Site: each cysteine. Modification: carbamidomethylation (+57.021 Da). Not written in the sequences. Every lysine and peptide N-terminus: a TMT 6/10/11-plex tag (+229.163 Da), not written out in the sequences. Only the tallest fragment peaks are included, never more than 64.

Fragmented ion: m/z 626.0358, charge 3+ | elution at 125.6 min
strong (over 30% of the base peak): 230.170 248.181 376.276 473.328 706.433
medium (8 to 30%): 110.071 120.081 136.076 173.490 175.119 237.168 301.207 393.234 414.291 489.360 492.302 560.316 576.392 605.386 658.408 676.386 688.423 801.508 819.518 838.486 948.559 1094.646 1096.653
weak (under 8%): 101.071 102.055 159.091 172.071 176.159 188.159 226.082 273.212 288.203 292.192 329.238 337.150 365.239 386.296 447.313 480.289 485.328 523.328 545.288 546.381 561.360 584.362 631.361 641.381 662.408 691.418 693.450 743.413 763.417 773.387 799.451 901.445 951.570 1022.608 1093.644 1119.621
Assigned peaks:
| m/z | ion |
|---|---|
| 101.071 | immonium Q |
| 102.055 | immonium E |
| 136.076 | immonium Y |
| 172.071 | internal NG |
| 230.170 | intact tag |
| 237.168 | y2++ |
| 365.239 | a1+ |
| 376.276 | y1+ |
| 393.234 | b1+ |
| 473.328 | y2+ |
| 492.302 | b2+ |
| 584.362 | y3-NH3+ |
| 605.386 | b3+ |
| 641.381 | y4-NH3+ |
| 658.408 | y4+ |
| 688.423 | b4-H2O+ |
| 706.433 | b4+ |
| 801.508 | b5-H2O+ |
| 819.518 | b5+ |
| 948.559 | b6+ |
| 1119.621 | b8+ |
Proposed sequence: YVLTIENGVGQPK 0.99
Modified residues: only the fixed ones | Precursor error: -0.8 ppm | Matched intensity: 55% | Backbone bonds with an ion: 10 of 12 | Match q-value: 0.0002 | Measured neutral mass: 1875.086 Da

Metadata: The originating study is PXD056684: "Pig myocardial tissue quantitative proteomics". Organism(s): Sus scrofa domesticus. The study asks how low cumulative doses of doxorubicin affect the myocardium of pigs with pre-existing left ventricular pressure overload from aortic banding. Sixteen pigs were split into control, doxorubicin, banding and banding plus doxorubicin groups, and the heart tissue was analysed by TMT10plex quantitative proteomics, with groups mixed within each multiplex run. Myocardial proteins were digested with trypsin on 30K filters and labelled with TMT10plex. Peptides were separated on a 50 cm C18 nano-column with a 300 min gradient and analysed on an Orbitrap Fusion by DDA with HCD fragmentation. The sample: strain: Large White; material: myocardial tissue. Peptides were produced with trypsin as the protease. Precursors were fragmented using HCD; instrument: Orbitrap Fusion.